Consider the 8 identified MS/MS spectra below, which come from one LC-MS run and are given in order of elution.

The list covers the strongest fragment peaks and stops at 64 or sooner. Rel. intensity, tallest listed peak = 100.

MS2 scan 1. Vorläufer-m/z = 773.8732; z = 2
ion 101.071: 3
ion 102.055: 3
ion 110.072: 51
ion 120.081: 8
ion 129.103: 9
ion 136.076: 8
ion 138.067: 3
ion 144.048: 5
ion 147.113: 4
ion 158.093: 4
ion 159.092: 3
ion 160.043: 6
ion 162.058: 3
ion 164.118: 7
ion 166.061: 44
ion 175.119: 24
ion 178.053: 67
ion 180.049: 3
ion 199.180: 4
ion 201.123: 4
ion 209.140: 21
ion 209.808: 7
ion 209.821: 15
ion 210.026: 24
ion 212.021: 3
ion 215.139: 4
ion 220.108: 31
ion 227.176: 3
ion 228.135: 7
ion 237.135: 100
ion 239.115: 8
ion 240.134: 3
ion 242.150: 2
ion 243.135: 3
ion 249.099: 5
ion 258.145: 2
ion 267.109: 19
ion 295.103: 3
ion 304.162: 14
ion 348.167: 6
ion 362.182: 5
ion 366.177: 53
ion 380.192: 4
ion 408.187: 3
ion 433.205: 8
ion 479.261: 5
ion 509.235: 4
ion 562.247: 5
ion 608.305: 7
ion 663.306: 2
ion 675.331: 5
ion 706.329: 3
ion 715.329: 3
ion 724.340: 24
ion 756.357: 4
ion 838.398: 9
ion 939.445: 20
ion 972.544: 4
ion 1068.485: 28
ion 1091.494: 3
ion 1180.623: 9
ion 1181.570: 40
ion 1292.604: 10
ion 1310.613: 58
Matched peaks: {"102.055": "imm E", "110.072": "imm H", "136.076": "imm Y", "158.093": "y1-NH3", "175.119": "y1", "209.140": "a2", "215.139": "internal EL-CO", "237.135": "b2", "239.115": "internal HE-CO", "243.135": "internal EL", "249.099": "internal HE-H2O", "267.109": "internal HE", "304.162": "y2", "348.167": "b3-H2O", "362.182": "internal HEL-H2O", "366.177": "b3", "380.192": "internal HEL", "433.205": "y3", "479.261": "b4", "509.235": "internal HELE", "562.247": "y4", "608.305": "b5", "675.331": "y5", "715.329": "y11-H2O^2", "724.340": "y11^2", "838.398": "y6", "939.445": "y7", "1068.485": "y8", "1181.570": "y9", "1292.604": "y10-H2O", "1310.613": "y10"}
First choice: VHELETYLEEER - very high, 99%
Calculated mass: 1545.7311 Da
Bonds covered: 11 of 11

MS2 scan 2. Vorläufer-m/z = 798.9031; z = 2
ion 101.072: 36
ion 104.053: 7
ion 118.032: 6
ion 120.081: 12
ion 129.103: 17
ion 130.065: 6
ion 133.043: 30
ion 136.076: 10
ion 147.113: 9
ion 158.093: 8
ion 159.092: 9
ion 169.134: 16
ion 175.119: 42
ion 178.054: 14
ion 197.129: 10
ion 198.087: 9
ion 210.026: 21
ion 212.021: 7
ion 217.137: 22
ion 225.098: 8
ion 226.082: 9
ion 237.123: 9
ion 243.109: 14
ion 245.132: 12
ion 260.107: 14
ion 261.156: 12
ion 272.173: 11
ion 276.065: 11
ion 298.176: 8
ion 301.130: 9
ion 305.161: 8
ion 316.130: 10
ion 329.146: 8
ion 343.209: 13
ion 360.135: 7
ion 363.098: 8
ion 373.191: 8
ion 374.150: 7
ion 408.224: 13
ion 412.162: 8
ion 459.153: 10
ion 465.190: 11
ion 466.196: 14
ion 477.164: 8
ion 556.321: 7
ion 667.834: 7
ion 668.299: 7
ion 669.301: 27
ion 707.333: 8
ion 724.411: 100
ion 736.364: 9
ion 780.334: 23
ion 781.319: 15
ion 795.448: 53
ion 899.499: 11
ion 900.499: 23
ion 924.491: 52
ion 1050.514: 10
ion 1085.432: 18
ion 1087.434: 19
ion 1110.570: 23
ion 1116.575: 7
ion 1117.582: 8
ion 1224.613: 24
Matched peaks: {"101.072": "imm Q", "104.053": "imm M", "158.093": "y1-NH3", "159.092": "imm W", "175.119": "y1", "217.137": "a2", "243.109": "internal QN", "245.132": "b2", "260.107": "internal MQ", "272.173": "y2", "301.130": "internal NW", "316.130": "internal WE", "343.209": "y3", "373.191": "b3", "374.150": "internal MQN", "556.321": "y6", "667.834": "y13-H2O^2", "724.411": "y8", "795.448": "y9", "924.491": "y10", "1110.570": "y11", "1224.613": "y12"}
First choice: IMQNWEAPAGGVAPR - very high, 99%
Calculated mass: 1595.7878 Da
Bonds covered: 10 of 14

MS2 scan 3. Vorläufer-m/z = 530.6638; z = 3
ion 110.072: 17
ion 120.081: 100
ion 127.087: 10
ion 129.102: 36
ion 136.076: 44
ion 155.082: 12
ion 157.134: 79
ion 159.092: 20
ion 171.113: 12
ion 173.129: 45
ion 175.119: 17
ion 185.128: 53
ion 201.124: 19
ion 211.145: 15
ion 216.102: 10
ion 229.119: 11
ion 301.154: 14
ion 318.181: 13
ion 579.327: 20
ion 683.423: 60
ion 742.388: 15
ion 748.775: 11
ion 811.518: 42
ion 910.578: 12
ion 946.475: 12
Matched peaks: {"157.134": "a2", "175.119": "y1", "185.128": "b2", "683.423": "y7", "811.518": "y8", "910.578": "y9"}
First choice: ALLDGPLVKPIGLGAR - high, 90%
Calculated mass: 1588.9665 Da
Bonds covered: 5 of 15

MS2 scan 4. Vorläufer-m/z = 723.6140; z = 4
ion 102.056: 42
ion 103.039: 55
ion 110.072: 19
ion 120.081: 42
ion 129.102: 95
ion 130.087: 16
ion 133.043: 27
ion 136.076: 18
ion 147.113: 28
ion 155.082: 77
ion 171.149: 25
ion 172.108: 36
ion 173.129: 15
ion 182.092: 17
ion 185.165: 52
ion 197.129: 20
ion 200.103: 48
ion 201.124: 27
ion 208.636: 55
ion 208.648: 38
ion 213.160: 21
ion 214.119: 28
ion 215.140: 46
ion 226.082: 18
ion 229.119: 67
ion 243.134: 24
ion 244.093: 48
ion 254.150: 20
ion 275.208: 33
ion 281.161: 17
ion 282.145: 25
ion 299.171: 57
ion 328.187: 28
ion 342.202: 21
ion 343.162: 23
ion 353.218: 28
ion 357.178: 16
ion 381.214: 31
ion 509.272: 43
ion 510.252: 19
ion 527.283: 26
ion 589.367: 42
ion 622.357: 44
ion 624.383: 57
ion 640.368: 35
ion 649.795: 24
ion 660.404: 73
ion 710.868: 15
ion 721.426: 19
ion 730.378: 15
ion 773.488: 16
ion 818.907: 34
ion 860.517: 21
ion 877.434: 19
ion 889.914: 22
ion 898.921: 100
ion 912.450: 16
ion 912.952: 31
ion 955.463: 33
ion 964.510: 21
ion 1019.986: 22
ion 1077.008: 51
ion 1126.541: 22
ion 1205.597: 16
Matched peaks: {"102.056": "imm E", "129.102": "y1-H2O", "130.087": "y1-NH3", "133.043": "imm C(cam)", "147.113": "y1", "172.108": "a2", "173.129": "internal SI-CO", "182.092": "b2-H2O", "185.165": "internal IV-CO", "197.129": "y5^3", "200.103": "b2", "201.124": "internal SI", "213.160": "internal IV", "214.119": "internal VN", "215.140": "internal EI-CO", "226.082": "internal NE-H2O", "229.119": "internal VE", "243.134": "internal EI", "244.093": "internal NE", "275.208": "y2", "281.161": "b3-H2O", "282.145": "b3-NH3", "299.171": "b3", "328.187": "internal VVE", "342.202": "internal VEI", "343.162": "internal VNE", "357.178": "internal NEI", "381.214": "b4-NH3", "509.272": "b5-H2O", "510.252": "b5-NH3", "527.283": "b5", "589.367": "y5", "622.357": "b6-H2O", "640.368": "b6", "660.404": "y6", "710.868": "y13^2", "721.426": "b7-H2O", "773.488": "y7", "818.907": "y15^2", "860.517": "y8", "889.914": "y16-H2O^2", "898.921": "y16^2", "955.463": "y17^2", "964.510": "b9-H2O", "1019.986": "y18^2", "1077.008": "y19^2", "1126.541": "y20^2", "1205.597": "y11"}
First choice: QAVVEIVNEIC[+57.0215]SESKDDDSIASNLKK - very high, 99%
Calculated mass: 2890.4230 Da
Bonds covered: 17 of 25

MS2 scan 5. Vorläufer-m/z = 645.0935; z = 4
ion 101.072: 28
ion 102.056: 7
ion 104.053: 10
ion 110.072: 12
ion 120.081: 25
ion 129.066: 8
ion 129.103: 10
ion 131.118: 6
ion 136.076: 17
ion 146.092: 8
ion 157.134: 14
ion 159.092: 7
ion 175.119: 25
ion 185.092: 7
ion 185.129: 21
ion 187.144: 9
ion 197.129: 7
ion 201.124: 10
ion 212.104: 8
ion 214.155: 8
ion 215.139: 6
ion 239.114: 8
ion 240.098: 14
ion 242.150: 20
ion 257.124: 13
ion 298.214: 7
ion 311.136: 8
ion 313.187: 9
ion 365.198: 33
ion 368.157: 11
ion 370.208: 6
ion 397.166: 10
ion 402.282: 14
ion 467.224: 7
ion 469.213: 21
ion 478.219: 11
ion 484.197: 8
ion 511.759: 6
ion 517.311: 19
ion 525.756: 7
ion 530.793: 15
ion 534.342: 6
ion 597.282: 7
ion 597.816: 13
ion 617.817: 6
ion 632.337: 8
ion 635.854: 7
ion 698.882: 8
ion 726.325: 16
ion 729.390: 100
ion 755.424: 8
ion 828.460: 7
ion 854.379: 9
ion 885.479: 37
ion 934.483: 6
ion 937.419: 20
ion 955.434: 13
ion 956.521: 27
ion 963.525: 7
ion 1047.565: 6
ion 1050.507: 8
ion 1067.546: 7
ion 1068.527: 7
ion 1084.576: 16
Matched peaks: {"101.072": "imm Q", "102.056": "imm E", "104.053": "imm M", "110.072": "imm H", "129.066": "internal AG", "157.134": "internal LA-CO", "175.119": "y1", "185.129": "internal LA", "187.144": "internal TI-CO", "197.129": "internal VP", "201.124": "internal SL", "214.155": "internal LQ-CO", "215.139": "internal TI", "242.150": "internal LQ", "257.124": "internal QQ", "298.214": "internal ILA", "313.187": "internal ALQ", "365.198": "y6^2", "370.208": "internal LQQ", "397.166": "b3", "402.282": "y3", "467.224": "internal HSLE", "469.213": "b8-H2O^2", "478.219": "b8^2", "484.197": "b4", "517.311": "y4", "525.756": "b9-H2O^2", "597.282": "b5", "597.816": "y11-H2O^2", "617.817": "b11-H2O^2", "632.337": "y5", "698.882": "y13^2", "726.325": "b6", "729.390": "y6", "755.424": "y14^2", "828.460": "y7", "854.379": "b7", "885.479": "y8", "937.419": "b8-H2O", "955.434": "b8", "956.521": "y9", "1050.507": "b9-H2O", "1067.546": "y10-NH3", "1084.576": "y10"}
First choice: MQHSLEQTILALQQAGVPDDVKR - very high, 99%
Calculated mass: 2576.3381 Da
Bonds covered: 17 of 22

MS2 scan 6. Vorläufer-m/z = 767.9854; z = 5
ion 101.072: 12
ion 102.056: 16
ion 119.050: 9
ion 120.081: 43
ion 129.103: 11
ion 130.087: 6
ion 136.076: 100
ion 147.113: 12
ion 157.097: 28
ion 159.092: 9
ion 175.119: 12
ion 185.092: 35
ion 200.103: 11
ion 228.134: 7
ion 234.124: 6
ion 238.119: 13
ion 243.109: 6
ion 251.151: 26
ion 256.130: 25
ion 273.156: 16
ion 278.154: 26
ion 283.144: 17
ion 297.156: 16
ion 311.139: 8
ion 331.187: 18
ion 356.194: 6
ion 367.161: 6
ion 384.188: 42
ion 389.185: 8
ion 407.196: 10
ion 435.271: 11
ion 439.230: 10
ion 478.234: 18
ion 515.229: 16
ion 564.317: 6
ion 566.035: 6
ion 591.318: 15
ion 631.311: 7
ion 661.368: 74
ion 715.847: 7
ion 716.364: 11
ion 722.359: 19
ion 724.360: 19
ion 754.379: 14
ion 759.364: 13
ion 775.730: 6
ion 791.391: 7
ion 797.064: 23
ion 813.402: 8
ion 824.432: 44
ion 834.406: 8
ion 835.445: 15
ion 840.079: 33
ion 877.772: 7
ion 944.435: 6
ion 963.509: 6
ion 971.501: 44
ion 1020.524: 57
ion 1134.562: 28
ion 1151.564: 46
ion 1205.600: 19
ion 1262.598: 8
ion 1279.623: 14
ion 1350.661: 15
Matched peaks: {"101.072": "imm Q", "102.056": "imm E", "120.081": "imm F", "129.103": "internal GV-CO", "136.076": "imm Y", "157.097": "internal GV", "175.119": "y1", "200.103": "internal AQ", "243.109": "internal NQ", "251.151": "b2", "283.144": "internal YF-CO", "311.139": "internal YF", "331.187": "y5^2", "435.271": "y3", "564.317": "y4", "661.368": "y5", "715.847": "y11-NH3^2", "716.364": "b19^3", "724.360": "y11^2", "754.379": "b20^3", "797.064": "b21^3", "824.432": "y6", "840.079": "b22^3", "877.772": "b23^3", "971.501": "y7", "1134.562": "y8", "1205.600": "y9"}
First choice: LHSM[+15.9949]KEGIHAQQKEPM[+15.9949]IGVNQELAYFYPELFR - high, 85%
Calculated mass: 3834.8862 Da
Bonds covered: 13 of 31
Protein: Alpha-S1-casein (CSN1S1, P02662)
Another precursor seems to contribute: SPAQMGQLMLAEMK (2+, m/z 767.88): y1 147.113, b2 185.092, b3 256.130, y2 278.154, b4 384.188, y3 407.196, y4 478.234, b5 515.229, y5 591.318, y6 722.359, y7 835.445, b9 944.435, y9 1020.524, y10 1151.564, y11 1279.623, y12 1350.661

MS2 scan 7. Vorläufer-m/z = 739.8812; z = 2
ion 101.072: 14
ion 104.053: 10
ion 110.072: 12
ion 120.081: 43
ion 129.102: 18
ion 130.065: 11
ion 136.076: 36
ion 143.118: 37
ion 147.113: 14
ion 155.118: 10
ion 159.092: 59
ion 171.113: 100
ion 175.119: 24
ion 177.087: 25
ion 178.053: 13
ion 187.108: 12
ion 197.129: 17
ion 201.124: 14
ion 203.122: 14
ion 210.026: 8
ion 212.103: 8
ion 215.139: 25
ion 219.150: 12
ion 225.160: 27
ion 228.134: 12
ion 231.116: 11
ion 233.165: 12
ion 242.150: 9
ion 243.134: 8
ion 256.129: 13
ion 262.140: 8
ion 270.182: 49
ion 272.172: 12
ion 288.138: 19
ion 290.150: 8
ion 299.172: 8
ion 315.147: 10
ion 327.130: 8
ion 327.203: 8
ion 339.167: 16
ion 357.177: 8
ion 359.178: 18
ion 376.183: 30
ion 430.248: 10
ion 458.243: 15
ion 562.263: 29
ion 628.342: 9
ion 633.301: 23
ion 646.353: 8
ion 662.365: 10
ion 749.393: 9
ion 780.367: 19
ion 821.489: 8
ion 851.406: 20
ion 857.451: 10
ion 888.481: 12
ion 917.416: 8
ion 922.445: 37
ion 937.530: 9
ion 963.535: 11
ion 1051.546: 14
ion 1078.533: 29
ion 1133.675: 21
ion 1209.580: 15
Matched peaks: {"136.076": "imm Y", "175.119": "y1", "215.139": "a2", "243.134": "b2", "339.167": "b3-H2O", "357.177": "b3", "628.342": "y6-H2O", "646.353": "y6", "888.481": "y8", "1051.546": "y9"}
First choice: EINAYLEDVISGR - high, 90%
Calculated mass: 1477.7413 Da
Bonds covered: 6 of 12

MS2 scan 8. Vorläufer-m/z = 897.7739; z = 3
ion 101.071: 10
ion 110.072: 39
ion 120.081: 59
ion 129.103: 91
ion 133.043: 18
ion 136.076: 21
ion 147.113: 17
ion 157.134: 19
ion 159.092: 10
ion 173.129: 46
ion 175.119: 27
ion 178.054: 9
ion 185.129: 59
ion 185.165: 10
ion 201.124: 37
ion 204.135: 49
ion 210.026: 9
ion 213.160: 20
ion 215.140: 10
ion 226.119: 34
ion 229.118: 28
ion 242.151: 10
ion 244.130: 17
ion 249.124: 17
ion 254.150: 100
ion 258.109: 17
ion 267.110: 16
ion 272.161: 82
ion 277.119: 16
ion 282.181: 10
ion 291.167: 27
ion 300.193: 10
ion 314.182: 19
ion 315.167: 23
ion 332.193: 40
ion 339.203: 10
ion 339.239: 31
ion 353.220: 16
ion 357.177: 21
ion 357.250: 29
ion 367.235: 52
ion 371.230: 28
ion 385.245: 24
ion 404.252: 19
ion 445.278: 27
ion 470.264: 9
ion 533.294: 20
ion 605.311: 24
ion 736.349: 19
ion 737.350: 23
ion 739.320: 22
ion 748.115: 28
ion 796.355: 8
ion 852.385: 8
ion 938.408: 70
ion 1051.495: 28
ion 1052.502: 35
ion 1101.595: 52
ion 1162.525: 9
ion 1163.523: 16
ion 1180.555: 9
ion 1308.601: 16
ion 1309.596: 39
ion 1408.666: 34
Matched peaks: {"101.071": "imm Q", "110.072": "imm H", "120.081": "imm F", "129.103": "y1-H2O", "147.113": "y1", "291.167": "y3", "404.252": "y4", "533.294": "y5", "739.320": "b13^2", "1101.595": "y10"}
First choice: FDKDGSGFIDEHELPQLMVEIGSK - high, 90%
Calculated mass: 2690.2898 Da
Bonds covered: 6 of 23

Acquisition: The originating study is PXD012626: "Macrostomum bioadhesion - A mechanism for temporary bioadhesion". Biological source: Macrostomum lignano. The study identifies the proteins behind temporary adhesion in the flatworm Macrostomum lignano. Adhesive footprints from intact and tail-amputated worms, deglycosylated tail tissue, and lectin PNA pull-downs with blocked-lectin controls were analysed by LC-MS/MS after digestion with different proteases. Recorded for this sample: strain: DV1; material: tail tissue; extract: deglycosylated. Protease: trypsin. Precursors were fragmented using HCD; instrument: Q Exactive.